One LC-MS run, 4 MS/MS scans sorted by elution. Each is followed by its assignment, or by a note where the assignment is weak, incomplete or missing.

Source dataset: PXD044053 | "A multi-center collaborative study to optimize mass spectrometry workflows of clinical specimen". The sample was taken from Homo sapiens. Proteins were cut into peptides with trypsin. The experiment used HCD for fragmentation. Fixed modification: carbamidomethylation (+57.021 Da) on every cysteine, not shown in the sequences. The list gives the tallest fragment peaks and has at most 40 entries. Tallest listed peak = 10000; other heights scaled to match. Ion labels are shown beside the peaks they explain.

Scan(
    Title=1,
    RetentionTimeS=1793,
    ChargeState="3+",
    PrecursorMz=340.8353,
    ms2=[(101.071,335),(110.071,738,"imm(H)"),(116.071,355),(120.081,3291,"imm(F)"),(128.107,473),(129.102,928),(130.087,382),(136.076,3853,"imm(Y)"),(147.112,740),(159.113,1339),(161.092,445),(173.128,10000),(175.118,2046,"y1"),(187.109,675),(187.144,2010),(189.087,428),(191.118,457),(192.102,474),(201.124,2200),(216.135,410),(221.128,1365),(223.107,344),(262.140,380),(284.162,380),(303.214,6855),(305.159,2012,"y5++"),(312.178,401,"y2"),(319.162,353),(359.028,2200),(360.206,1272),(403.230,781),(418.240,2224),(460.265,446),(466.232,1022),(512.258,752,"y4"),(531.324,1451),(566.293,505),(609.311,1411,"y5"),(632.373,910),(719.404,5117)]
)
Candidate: YTFPAEHR (65%)

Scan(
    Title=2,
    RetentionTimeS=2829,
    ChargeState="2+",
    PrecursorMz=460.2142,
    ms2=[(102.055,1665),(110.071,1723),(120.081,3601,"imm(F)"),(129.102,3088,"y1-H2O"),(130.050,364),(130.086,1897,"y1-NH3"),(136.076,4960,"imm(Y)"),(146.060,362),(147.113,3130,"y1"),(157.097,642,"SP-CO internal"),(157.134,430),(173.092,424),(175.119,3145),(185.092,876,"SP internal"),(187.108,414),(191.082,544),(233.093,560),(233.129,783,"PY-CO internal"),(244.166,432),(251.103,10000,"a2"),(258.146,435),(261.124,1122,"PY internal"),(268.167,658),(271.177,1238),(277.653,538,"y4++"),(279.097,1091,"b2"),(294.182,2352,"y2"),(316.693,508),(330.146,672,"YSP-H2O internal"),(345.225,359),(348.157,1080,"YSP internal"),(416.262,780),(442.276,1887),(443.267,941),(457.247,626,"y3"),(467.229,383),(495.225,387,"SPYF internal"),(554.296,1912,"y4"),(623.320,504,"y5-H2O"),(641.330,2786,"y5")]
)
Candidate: DYSPYFK (85%)
Calculated mass: 918.4123 Da

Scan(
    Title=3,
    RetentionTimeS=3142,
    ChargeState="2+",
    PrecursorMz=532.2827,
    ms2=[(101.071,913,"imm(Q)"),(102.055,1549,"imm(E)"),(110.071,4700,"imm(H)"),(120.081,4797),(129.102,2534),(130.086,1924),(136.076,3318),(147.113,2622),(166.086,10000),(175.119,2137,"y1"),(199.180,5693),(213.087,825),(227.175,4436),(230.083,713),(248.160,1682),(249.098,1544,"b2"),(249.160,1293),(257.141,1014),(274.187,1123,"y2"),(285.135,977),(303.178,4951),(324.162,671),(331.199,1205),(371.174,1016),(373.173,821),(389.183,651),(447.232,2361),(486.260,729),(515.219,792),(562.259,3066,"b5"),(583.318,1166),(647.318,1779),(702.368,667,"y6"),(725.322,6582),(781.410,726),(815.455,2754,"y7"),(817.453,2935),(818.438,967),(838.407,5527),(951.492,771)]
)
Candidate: (pyro)-QHIEAIDVR (45%)

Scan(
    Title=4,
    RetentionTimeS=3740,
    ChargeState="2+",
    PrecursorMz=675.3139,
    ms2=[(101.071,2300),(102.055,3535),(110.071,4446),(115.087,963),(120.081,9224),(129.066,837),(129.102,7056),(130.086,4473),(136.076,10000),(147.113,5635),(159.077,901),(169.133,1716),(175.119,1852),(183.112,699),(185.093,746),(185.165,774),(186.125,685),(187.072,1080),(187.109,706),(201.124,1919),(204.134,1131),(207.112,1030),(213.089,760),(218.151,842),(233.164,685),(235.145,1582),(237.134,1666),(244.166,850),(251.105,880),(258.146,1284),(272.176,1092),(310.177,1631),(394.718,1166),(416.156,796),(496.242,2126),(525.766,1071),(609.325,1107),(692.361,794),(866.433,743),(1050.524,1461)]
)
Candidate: not identified